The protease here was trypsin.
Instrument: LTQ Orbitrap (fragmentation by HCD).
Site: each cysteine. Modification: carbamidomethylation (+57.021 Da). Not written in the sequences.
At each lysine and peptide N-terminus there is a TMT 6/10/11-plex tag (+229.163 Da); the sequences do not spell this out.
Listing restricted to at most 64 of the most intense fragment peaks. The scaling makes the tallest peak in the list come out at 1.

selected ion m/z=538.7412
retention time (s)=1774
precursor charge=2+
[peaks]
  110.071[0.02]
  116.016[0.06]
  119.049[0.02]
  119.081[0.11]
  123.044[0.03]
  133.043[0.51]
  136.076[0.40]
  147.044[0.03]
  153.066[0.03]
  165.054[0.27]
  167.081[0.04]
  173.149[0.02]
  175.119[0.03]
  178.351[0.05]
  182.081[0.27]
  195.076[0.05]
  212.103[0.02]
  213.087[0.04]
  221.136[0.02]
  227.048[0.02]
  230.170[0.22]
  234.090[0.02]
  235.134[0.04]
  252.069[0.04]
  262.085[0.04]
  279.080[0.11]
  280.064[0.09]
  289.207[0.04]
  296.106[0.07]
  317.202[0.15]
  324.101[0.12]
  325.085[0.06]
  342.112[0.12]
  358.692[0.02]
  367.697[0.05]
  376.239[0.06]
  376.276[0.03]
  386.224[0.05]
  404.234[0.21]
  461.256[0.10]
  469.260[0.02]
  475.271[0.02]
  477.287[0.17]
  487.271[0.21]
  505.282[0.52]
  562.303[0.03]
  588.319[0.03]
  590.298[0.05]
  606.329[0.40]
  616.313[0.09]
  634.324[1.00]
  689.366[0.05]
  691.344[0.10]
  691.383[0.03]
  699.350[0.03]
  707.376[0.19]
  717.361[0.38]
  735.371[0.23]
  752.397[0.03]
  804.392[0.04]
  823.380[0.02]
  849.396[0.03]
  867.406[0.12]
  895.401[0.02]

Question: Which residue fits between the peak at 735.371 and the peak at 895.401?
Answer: The residue mass of cysteine (C) with carbamidomethylation is 160.031, which matches the gap of 160.030.

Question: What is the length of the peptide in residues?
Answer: 7 residues.

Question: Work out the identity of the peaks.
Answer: 133.043 (Imm-C(cam)); 136.076 (Imm-Y); 182.081 (y1); 230.170 (cleaved tag); 234.090 (int(TC-CO)); 262.085 (int(TC)); 289.207 (a1); 317.202 (b1); 324.101 (y2-H2O); 342.112 (y2); 376.239 (a2); 386.224 (b2-H2O); 404.234 (b2); 477.287 (a3); 487.271 (b3-H2O); 505.282 (b3); 606.329 (a4); 616.313 (b4-H2O); 634.324 (b4); 707.376 (a5); 717.361 (b5-H2O); 735.371 (b5); 867.406 (a6); 895.401 (b6)

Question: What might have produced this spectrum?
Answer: SSTETCY 99%

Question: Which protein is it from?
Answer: Filamin-B (FLNB, O75369, Homo sapiens), residues 2496 to 2502 (other genes whose proteins hold it: 1).

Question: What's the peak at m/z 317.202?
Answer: Identity of m/z 317.202: b1 - the first residue (S), charge 1+.

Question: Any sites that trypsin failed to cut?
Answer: Zero missed sites.

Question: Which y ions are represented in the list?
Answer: y1 and y2.